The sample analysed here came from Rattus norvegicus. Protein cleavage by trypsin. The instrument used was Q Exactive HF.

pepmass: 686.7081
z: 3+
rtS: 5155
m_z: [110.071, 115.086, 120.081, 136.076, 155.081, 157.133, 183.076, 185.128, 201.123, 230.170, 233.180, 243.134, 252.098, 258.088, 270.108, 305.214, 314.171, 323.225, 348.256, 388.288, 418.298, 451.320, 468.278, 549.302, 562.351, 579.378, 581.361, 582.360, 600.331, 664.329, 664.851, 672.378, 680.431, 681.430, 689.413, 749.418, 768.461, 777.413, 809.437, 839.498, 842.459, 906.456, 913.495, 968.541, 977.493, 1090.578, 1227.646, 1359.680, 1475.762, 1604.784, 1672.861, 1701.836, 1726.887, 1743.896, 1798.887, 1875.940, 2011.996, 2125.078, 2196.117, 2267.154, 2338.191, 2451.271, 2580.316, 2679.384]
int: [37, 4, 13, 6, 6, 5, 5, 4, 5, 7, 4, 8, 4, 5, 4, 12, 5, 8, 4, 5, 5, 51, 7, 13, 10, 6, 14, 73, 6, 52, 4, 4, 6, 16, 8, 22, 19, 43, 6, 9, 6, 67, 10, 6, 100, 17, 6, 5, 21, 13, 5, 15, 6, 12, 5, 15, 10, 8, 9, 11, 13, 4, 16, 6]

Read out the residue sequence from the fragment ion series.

With m/z 686.7081 and charge 3+, the precursor has a neutral mass of 2057.102 Da.

y ladder, read from the C-terminal end, beginning with water plus a proton (19.018):
y1 451.320: +432.302 = K(+304.21)
y2 582.360: +131.040 = M
y3 681.430: +99.070 = V
y4 768.461: +87.031 = S
y5 839.498: +71.037 = A
y6 968.541: +129.043 = E
Beyond the last y ion, up to the whole peptide (MH+): 1089.57 = a gap (residues unknown)

b ions in order from the N-terminus, measured from a proton (1.007):
b2 549.302: +548.295 = a gap, perhaps D + E, or M(+15.99) + P, after taking off the terminal +304.21
b3 664.329: +115.027 = D
b4 777.413: +113.084 = L/I
b5 906.456: +129.043 = E
b6 977.493: +71.037 = A
b7 1090.578: +113.085 = L/I

Combined: [gap 548.295]DLEALEASVMK[+304.2071]. These steps give only the mass of each gap. I and L are not distinguished.

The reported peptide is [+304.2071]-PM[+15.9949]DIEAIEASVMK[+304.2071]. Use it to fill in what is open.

- [+304.2071]-PM[+15.9949]: calculated 548.295, observed 548.295
The whole peptide comes to 2057.103 Da, against 2057.102 measured.

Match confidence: good, 85%
Runners-up: [+304.2071]-P[+15.9949]MDIEAIEASVMK[+304.2071]: speculative, 15%
Fragment ions, taking the likeliest candidate: internal AI-CO at 157.133, internal AI at 185.128, internal IE at 243.134, cleaved tag at 305.214, internal IEA at 314.171, y1 at 451.320, b2 at 549.302, y2 at 582.360, b3-CH4SO at 600.331, b3 at 664.329, y3 at 681.430, a4 at 749.418, y4 at 768.461, b4 at 777.413, y5 at 839.498, b5-CH4SO at 842.459, b5 at 906.456, b6-CH4SO at 913.495, y6 at 968.541, b6 at 977.493, b7 at 1090.578, b10-H2O at 1359.680